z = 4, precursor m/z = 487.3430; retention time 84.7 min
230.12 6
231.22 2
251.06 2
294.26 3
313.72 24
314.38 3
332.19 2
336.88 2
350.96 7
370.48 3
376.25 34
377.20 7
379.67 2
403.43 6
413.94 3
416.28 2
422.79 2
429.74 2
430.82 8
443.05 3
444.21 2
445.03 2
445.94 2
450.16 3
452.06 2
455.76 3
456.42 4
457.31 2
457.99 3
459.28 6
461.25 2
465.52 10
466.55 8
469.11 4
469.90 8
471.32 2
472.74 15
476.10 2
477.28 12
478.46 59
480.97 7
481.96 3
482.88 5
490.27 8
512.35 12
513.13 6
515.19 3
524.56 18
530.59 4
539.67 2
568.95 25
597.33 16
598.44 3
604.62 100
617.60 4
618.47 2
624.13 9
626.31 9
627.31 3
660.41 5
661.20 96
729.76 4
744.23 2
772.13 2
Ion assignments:
376.25  y1
626.31  y3
313.72  y3++
624.13  y9++
512.35  b5++
568.95  b6++
604.62  b7++
661.20  b8++
524.56  b10+++
377.20  y1 isotope
627.31  y3 isotope
ID: [TMT6plex]-K[TMT6plex]LPLILALHLK[TMT6plex]
Assignment confidence: 99%
Modified residues: a TMT 6/10/11-plex tag on the N-terminus, a TMT 6/10/11-plex tag on K1 and a TMT 6/10/11-plex tag on K11; Formula: C86[13C]12H171N18[15N]3O18; Monoisotopic mass: 1945.3425 Da; Matched intensity: 54%; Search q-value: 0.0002; Protein: Ubiquitin carboxyl-terminal hydrolase 12 (Usp12, Q9D9M2); Taxon: Mus musculus; Residues whose order the peaks leave open: K1-L2, P3-I5, H9-L10

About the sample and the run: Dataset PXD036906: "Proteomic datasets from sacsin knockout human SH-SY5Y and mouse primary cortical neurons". Source organism: Mus musculus. Enzyme: trypsin. Which fragmentation method? CID. Low-resolution MS/MS; allow 0.5 m/z on fragment masses.